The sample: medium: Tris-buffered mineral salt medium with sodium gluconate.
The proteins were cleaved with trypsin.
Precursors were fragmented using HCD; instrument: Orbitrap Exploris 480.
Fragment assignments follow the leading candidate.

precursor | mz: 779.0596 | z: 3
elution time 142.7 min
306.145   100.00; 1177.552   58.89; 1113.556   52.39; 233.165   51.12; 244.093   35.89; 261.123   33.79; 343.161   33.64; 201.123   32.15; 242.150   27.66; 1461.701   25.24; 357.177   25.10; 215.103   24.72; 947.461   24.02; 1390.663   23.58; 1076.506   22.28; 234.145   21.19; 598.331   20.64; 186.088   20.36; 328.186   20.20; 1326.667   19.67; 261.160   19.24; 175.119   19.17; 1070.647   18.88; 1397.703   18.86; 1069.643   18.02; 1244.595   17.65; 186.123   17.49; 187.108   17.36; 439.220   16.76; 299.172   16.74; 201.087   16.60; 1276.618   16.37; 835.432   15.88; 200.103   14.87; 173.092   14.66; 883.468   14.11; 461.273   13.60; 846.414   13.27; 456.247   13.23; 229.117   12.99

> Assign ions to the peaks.
y2 = 234.145 | int. LAN = 299.172 | b3 = 306.145 | int. DVL = 328.186 | int. QDV = 343.161 | int. LQD = 357.177 | int. LQDV = 456.247 | y4 = 461.273 | y5 = 598.331 | y7 = 846.414 | y8-CH4SO = 883.468 | y8 = 947.461 | y9 = 1076.506 | y10-CH4SO = 1113.556 | y10 = 1177.552 | y11 = 1276.618 | y12-CH4SO = 1326.667 | y12 = 1390.663 | y13-CH4SO = 1397.703 | y13 = 1461.701

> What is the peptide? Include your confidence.
- SAFLQDVLANVTETTM[Oxidation]HNLSK (high)

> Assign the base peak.
The peak at m/z 306.145 belongs to b3, i.e. the first 3 residues (SAF), charge 1+.

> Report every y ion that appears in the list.
y2, y4, y5, y7, y8, y9, y10, y11, y12 and y13.

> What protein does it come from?
Transcriptional regulator (Rmet_3937, Q1LGC1), residues 110 to 130.

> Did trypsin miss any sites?
Count: 0.